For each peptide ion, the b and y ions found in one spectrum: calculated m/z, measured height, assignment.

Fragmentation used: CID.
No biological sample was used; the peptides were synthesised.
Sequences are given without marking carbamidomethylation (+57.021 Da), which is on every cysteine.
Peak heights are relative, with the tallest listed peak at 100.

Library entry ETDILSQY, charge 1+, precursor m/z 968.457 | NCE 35
310.140	7	y2
346.124	4	b3
397.172	14	y3
459.209	17	b4
510.256	29	y4
572.293	63	b5
623.340	17	y5
659.325	35	b6
738.367	5	y6
787.383	100	b7

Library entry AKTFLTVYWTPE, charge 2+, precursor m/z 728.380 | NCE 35
245.113	54	y2
301.187	2	b3
346.161	24	y3
448.255	9	b4
532.240	19	y4
555.803	2	b9^2+
561.340	26	b5
606.327	12	b10^2+
654.853	41	b11^2+
662.387	23	b6
692.861	14	y11^2+
695.304	76	y5
761.456	87	b7
794.372	7	y6
895.420	27	y7
924.519	27	b8
1008.504	13	y8
1110.598	31	b9
1155.572	8	y9
1211.646	100	b10
1308.699	3	b11

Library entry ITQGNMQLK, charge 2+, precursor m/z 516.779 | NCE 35
147.113	1	y1
215.139	23	b2
260.197	11	y2
317.173	2	y5^2+
343.198	4	b3
345.684	1	y6^2+
388.255	10	y3
409.713	100	y7^2+
460.237	77	y8^2+
633.339	11	y5
645.302	5	b6
690.360	74	y6
773.361	5	b7
818.419	81	y7
886.445	10	b8
919.467	12	y8

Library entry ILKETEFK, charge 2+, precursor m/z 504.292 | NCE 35
147.113	1	y1
227.175	13	b2
294.181	55	y2
355.270	2	b3
391.208	59	y6^2+
423.224	2	y3
447.750	37	y7^2+
484.313	7	b4
524.271	12	y4
585.361	2	b5
653.314	38	y5
714.403	53	b6
781.409	100	y6
861.472	9	b7
894.493	11	y7